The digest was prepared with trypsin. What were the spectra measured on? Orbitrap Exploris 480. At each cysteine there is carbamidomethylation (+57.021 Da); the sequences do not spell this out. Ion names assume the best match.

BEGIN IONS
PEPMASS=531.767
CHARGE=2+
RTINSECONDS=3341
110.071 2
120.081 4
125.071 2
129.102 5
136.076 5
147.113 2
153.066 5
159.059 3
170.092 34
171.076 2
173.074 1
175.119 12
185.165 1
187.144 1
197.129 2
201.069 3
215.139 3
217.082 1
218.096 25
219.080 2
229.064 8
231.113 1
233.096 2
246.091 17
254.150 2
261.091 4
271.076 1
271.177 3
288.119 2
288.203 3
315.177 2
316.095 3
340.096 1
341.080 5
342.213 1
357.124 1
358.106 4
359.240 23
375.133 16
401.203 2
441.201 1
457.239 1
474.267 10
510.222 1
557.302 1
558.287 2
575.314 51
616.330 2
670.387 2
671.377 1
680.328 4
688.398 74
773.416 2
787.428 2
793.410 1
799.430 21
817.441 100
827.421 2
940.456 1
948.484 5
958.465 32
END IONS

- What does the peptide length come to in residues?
  It contains 9 residues.

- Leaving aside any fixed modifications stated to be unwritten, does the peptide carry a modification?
  None to report.

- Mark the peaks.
  * 175.119 = y1
* 187.144 = IT-CO internal
* 197.129 = IT-H2O internal
* 215.139 = IT internal
* 217.082 = TD internal
* 218.096 = a2
* 229.064 = b2-NH3
* 233.096 = ME-CO internal
* 246.091 = b2
* 261.091 = ME internal
* 271.177 = y2-NH3
* 288.119 = TDA internal
* 288.203 = y2
* 342.213 = y3-NH3
* 357.124 = b3-H2O
* 358.106 = b3-NH3
* 359.240 = y3
* 375.133 = b3
* 401.203 = ITDA internal
* 457.239 = y4-NH3
* 474.267 = y4
* 557.302 = y5-H2O
* 558.287 = y5-NH3
* 575.314 = y5
* 670.387 = y6-H2O
* 671.377 = y6-NH3
* 688.398 = y6
* 799.430 = y7-H2O
* 817.441 = y7
* 948.484 = y8

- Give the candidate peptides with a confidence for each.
  NMEITDALR [very strong, 99%]

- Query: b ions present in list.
  b2 and b3.

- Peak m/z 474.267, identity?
  At m/z 474.267 the ion is y4, which denotes the last 4 residues (DALR), charge 1+.